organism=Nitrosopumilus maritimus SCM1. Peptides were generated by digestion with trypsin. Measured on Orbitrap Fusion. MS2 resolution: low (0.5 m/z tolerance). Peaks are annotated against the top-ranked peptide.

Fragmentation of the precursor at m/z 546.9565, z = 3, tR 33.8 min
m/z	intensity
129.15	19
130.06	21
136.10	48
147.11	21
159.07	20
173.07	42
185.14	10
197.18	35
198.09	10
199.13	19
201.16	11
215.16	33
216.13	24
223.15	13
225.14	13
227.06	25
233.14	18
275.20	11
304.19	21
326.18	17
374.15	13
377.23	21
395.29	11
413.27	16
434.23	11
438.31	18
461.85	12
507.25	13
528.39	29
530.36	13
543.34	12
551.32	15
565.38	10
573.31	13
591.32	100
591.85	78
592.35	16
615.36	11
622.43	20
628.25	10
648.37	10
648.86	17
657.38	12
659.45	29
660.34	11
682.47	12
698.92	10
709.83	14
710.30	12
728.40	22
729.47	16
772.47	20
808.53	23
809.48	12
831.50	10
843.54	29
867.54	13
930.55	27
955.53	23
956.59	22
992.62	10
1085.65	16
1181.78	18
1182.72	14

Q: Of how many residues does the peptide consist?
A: 13 residues in total.

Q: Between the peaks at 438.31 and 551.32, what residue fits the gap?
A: The step is 113.01; leucine or isoleucine (L/I) has residue mass 113.08 and matches it.

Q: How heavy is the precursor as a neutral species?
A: Subtract 1.00728 from the m/z and multiply the result by 3: 1637.848 Da.

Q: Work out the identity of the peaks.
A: y(1)-H2O 129.15, y(1)-NH3 130.06, imm Y 136.10, y(1) 147.11, imm W 159.07, a(2) 215.16, b(2)-H2O 225.14, y(2) 275.20, b(3)-H2O 326.18, y(3) 438.31, y(4) 551.32, y(9) 2+ 591.32, y(5) 622.43, y(10) 2+ 648.37, y(11) 2+ 698.92, y(6) 808.53, y(6) isotope 809.48, b(7) 831.50, y(7) 955.53, y(9) 1181.78, y(9) isotope 1182.72

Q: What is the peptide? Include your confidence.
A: ELTNPEFWALYKK
Certainty: confident

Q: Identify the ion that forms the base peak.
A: The peak at m/z 591.32 belongs to y(9) 2+, i.e. the last 9 residues (PEFWALYKK), charge 2+.

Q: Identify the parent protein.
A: Large ribosomal subunit protein eL19 (rpl19e, A9A587), residues 114 to 126.

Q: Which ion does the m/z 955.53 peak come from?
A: mz=955.53; ion=y(7); description=the last 7 residues (FWALYKK), charge 1+